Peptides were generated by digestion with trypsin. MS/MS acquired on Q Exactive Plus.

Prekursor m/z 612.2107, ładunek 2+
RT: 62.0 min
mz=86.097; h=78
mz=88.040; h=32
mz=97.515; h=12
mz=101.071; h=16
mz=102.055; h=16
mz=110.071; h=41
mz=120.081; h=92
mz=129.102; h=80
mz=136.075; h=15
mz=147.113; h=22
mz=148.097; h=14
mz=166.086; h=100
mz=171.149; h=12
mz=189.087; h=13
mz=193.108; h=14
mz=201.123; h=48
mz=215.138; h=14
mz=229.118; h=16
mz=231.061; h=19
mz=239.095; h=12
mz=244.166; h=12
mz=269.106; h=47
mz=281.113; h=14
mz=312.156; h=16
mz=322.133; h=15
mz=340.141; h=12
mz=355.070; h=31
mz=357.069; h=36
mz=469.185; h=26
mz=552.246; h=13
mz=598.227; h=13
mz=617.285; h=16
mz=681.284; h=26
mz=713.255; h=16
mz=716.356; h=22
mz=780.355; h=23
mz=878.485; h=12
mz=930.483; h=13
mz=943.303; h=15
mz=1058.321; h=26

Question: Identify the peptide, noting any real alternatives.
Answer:
1. HMAEEDDDDF - 0.99

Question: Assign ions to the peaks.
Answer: 166.086 (y1), 120.081 (imm(F)), 269.106 (b2), 110.071 (imm(H)), 88.040 (imm(D)), 469.185 (b4), 1058.321 (b9), 713.255 (b6), 102.055 (imm(E)), 943.303 (b8), 322.133 (b3-H2O), 281.113 (y2), 598.227 (b5), 340.141 (b3)

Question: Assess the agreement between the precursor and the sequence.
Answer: The calculated m/z equals 612.2115; accordingly, the error equals -1.3 ppm.

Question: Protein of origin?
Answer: 26S proteasome non-ATPase regulatory subunit 3 homolog A (RPN3A, Q9LNU4), residues 479 to 488; it is shared, with other genes numbering 2.